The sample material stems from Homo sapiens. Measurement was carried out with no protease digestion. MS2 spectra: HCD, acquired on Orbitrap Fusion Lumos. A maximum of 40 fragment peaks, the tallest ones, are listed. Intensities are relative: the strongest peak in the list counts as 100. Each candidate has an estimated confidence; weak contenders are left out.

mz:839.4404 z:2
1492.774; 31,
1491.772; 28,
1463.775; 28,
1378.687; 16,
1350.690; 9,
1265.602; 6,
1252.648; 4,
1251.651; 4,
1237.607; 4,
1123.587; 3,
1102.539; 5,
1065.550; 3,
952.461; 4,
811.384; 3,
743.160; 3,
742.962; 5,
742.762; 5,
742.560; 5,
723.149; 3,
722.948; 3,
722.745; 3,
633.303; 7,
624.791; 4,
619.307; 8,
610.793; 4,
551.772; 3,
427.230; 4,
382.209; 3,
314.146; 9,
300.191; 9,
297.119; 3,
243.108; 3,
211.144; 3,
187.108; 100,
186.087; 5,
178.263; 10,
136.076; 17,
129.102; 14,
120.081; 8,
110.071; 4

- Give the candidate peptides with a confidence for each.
  1. ANQLQNYRNYLLPA (99%)

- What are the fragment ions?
  y2	187.108
b12 isotope	1492.774
b12	1491.772
a12	1463.775
Y immonium	136.076
b11	1378.687
b3	314.146
a11	1350.690
y3	300.191
b10++	633.303
b10	1265.602
b9	1102.539
b2	186.087
y10 isotope	1252.648
y10	1251.651
b10-NH3++	624.791
b4	427.230
a10	1237.607
b9++	551.772
y9	1123.587
b3-NH3	297.119
NQ internal	243.108
LP internal	211.144

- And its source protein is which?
  TP53-binding protein 1 (TP53BP1, Q12888), residues 1837 to 1850.

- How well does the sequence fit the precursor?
  A theoretical m/z of 839.4390 puts the error at +1.7 ppm.

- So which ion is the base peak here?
  Identity of m/z 187.108: y2 - the last 2 residues (PA), charge 1+.